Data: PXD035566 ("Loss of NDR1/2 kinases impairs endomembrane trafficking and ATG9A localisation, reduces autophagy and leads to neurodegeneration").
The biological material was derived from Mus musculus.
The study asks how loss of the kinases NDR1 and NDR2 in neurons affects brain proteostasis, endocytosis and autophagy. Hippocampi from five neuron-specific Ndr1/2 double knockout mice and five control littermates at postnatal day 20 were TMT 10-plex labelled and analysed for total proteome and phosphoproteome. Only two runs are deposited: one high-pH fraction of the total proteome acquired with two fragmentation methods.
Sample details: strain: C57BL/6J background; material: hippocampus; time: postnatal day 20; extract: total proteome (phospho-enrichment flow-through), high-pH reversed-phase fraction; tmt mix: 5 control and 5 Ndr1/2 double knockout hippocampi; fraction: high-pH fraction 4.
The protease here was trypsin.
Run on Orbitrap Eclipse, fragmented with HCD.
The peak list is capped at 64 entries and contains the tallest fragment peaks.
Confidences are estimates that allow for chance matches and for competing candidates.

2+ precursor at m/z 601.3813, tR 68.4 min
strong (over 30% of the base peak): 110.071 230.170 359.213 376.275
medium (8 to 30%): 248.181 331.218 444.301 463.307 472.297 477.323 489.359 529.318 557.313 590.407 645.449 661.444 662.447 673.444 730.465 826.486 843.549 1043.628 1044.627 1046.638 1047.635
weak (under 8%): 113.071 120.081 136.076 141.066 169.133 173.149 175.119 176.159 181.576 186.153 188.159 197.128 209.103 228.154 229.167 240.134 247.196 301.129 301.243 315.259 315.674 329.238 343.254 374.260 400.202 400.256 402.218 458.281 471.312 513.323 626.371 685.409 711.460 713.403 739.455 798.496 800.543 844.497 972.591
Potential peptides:
1. [+229.1629]-EIGPLSK[+229.1629] [99%]
Mods: a TMT 6/10/11-plex tag on the N-terminus and a TMT 6/10/11-plex tag on K7
Elemental formula: C49[13C]8H98N10[15N]2O15
Monoisotopic mass: 1200.7484 Da
Bond coverage: 6 of 6
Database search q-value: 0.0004
Protein match: Ephrin type-A receptor 7 (Epha7, Q61772)
Protein positions: 173-179
Protein's organism: Mus musculus
Measured neutral mass: 1200.748 Da
Fragment assignments:
m/z 230.170: cleaved tag
m/z 331.218: a(1)
m/z 359.213: b(1)
m/z 376.275: y(1)
m/z 444.301: a(2)
m/z 463.307: y(2)
m/z 472.297: b(2)
m/z 529.318: b(3)
m/z 626.371: b(4)
m/z 673.444: y(4)
m/z 711.460: a(5)
m/z 730.465: y(5)
m/z 739.455: b(5)
m/z 798.496: a(6)
m/z 826.486: b(6)
m/z 843.549: y(6)